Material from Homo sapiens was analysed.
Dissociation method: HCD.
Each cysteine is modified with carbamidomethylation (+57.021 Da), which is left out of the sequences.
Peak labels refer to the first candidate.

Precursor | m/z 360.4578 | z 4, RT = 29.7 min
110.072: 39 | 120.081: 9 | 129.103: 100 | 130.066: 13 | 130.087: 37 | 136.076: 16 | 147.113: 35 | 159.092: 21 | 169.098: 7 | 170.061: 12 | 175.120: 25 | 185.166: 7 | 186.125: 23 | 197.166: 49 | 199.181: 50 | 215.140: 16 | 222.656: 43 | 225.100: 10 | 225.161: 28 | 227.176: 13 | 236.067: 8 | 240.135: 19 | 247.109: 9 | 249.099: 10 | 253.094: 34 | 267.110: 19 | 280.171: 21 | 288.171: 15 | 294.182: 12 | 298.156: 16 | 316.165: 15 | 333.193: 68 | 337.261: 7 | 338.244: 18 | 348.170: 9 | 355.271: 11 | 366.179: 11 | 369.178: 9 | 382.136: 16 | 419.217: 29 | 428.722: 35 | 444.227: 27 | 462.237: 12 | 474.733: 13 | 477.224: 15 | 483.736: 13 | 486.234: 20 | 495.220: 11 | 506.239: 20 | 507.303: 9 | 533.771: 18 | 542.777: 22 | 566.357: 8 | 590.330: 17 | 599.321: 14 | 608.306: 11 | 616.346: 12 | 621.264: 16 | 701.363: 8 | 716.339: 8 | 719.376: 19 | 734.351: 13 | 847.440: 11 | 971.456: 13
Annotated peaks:
- y1-H2O, 129.10
- y2, 333.19
- imm(H), 110.07
- y1-NH3, 130.09
- y1, 147.11
- y6++, 428.72
- b2-NH3, 225.16
- y3-H2O, 444.23
- y8++, 542.78
- imm(W), 159.09
- y7++, 486.23
- y5, 719.38
- b3-NH3, 338.24
- y8-H2O++, 533.77
- y4, 590.33
- int. DHE, 382.14
- y2-NH3, 316.17
- y7-H2O++, 477.22
- y9++, 599.32
- y7, 971.46
- y3, 462.24
- int. LDH, 366.18
- int. LDHE, 495.22
- b3, 355.27
- y5-H2O, 701.36
- b5-NH3, 566.36
- b3-H2O, 337.26
Best candidate: KILLDHEKEWK (99%)
PTMs: none
Theoretical neutral mass: 1437.7980 Da
Error: +2.8 ppm
Cleavages seen: 9 of 10
Protein's organism: Homo sapiens
Precursor neutral mass: 1437.802 Da